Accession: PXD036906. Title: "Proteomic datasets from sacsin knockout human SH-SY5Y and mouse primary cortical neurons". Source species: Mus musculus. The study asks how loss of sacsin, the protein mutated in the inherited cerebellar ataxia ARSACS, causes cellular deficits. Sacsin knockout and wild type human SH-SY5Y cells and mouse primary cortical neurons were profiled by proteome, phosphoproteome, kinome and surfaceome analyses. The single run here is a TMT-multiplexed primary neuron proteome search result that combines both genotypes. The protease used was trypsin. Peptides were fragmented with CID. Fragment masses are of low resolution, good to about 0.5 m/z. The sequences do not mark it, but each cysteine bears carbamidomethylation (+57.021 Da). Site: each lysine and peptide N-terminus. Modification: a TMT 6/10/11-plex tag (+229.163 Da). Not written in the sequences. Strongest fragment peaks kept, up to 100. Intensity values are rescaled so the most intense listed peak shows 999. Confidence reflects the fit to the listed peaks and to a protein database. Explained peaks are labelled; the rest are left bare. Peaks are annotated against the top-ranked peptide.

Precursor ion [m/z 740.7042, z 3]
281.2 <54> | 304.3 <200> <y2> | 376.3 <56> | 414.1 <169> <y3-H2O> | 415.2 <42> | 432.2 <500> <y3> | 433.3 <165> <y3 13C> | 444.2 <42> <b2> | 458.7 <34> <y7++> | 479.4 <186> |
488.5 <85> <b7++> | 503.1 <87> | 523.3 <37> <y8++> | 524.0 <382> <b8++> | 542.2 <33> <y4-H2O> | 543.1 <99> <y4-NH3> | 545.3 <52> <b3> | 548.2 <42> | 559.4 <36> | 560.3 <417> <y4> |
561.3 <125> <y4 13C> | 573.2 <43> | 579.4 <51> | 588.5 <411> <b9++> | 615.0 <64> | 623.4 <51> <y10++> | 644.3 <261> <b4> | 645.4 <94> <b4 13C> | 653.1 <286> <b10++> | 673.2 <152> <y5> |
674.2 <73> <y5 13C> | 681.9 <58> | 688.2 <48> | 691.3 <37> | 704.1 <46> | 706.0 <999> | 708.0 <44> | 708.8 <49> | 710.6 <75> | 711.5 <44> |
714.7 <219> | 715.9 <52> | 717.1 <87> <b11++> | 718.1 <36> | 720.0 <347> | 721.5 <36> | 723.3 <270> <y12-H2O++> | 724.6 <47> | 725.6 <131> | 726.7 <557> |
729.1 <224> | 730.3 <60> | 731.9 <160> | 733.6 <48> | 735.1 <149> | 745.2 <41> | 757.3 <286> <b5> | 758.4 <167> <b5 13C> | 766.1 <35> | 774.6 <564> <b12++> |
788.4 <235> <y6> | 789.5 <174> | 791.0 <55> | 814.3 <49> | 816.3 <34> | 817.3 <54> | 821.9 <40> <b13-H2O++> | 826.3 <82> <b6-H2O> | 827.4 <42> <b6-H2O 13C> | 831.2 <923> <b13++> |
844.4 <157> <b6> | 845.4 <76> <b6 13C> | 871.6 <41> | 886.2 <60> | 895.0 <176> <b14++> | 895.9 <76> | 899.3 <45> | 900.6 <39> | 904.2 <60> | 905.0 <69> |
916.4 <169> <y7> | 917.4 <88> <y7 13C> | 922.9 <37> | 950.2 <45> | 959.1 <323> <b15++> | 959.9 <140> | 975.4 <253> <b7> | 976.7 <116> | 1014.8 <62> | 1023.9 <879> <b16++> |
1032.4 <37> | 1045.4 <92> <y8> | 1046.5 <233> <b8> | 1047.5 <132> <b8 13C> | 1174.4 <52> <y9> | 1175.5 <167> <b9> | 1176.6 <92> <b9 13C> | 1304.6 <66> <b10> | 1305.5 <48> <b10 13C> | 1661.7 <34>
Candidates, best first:
* DVTVLSMAEEQDLQQER - very high
Mods: only the fixed ones | Molecular formula: C89[13C]4H155N24[15N]O35S | Bonds covered: 15 of 16 | Neutral mass: 2219.091 Da | Residues the ladder does not order: D1-V2